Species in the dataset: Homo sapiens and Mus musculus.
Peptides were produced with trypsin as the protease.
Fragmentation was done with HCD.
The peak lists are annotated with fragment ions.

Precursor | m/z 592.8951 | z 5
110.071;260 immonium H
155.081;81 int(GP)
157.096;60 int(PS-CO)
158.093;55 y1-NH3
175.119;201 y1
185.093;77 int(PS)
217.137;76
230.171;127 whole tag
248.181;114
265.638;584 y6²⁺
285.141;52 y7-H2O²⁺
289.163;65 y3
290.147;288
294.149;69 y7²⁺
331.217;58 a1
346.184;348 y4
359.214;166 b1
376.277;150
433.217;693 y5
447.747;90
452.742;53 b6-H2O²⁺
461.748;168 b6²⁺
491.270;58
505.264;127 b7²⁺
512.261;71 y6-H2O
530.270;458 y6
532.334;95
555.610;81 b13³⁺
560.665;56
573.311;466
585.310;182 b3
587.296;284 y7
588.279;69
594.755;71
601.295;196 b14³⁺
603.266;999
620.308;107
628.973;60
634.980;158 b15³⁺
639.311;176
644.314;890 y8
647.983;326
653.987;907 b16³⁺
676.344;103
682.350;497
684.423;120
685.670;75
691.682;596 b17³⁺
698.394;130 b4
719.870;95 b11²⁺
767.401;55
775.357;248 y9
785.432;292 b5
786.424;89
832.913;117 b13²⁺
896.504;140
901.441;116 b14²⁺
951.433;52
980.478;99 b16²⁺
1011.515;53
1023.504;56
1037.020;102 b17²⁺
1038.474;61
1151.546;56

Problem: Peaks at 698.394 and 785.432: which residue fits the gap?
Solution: Subtraction gives 87.038, which matches the residue mass of serine (S) (87.032).

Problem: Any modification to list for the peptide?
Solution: Yes. To report: a TMT 6/10/11-plex tag on the N-terminus.

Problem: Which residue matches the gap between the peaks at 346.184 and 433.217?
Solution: Gap: 87.033 | Match: serine (S) | Residue mass: 87.032

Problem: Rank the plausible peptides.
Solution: (+229.16)-EPELSHSGSERPEHTGLLMGGPSGGGR
Match confidence: 99%

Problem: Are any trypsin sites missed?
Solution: It has none.